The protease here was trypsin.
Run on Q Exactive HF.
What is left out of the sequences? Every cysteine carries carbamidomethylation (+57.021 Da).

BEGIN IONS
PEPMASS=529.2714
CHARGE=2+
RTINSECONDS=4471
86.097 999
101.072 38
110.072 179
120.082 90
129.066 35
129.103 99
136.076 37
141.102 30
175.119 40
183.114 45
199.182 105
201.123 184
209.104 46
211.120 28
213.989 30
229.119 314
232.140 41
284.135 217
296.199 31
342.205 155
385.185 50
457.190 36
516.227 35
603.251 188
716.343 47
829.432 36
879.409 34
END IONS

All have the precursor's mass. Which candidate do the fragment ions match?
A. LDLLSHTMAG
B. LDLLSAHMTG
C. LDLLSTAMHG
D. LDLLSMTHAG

It is D, LDLLSMTHAG.

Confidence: confident, 99%
Peaks accounted for: 86.097 (Imm-L/I), 110.072 (Imm-H), 129.066 (y2-H2O), 201.123 (a2), 209.104 (internal HA), 229.119 (b2), 284.135 (y3), 342.205 (b3), 385.185 (y4), 457.190 (internal SMTH), 516.227 (y5), 603.251 (y6), 716.343 (y7), 829.432 (y8)